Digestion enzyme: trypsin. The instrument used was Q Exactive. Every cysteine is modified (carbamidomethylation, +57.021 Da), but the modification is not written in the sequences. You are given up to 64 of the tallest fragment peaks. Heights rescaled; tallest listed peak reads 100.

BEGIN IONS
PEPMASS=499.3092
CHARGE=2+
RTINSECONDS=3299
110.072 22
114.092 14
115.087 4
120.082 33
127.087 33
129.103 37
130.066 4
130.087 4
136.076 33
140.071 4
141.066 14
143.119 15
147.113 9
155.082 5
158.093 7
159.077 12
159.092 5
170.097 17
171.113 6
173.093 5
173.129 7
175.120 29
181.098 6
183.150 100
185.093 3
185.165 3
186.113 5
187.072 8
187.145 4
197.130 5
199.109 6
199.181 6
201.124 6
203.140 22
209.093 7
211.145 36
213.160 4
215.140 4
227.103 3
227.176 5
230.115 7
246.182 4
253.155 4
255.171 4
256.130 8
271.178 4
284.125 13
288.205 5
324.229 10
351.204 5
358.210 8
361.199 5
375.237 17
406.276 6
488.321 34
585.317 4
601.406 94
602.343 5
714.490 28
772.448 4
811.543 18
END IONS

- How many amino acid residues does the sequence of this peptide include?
  The peptide has 9 residues.

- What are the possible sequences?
  ADPILISLR
Estimated confidence: 0.99
Other contenders: n/a

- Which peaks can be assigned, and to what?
  - 158.093: y1-NH3
- 159.077: a2
- 175.120: y1
- 187.072: b2
- 256.130: a3
- 271.178: y2-NH3
- 284.125: b3
- 288.205: y2
- 324.229: int(PIL)
- 358.210: y3-NH3
- 375.237: y3
- 406.276: y7++
- 488.321: y4
- 601.406: y5
- 714.490: y6
- 811.543: y7

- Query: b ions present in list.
  b2 and b3.

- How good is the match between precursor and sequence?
  A theoretical m/z of 499.3057 puts the error at +7.1 ppm.